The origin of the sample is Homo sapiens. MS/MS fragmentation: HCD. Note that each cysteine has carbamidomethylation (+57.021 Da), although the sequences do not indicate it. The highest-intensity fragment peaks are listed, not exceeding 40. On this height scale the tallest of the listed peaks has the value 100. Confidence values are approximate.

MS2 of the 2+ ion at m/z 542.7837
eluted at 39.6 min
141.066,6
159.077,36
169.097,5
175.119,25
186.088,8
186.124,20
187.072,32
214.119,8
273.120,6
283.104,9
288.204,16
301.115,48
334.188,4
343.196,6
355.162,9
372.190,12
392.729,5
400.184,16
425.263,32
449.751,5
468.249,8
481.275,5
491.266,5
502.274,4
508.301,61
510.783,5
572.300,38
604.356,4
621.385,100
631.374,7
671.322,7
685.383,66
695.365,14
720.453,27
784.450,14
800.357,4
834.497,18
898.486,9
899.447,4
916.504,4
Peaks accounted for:
159.08: a2
175.12: y1
186.09: AN internal
186.12: NV-CO internal
187.07: b2
214.12: NV internal
273.12: a3
283.10: b3-H2O
288.20: y2
301.12: b3
343.20: y5 2+
372.19: a4
392.73: y6 2+
400.18: b4
425.26: y3
449.75: y7 2+
508.30: y4-CH4SO
510.78: p-CH4SO 2+
572.30: y4
621.39: y5-CH4SO
685.38: y5
720.45: y6-CH4SO
784.45: y6
834.50: y7-CH4SO
Candidates:
  DANVLM(+15.99)HLR | near certain, 99%
Chemical formula: C45H77N15O14S | Calculated monoisotopic mass: 1083.5495 Da | Precursor error: +3.1 ppm | Explained intensity: 86% | Neutral mass: 1083.553 Da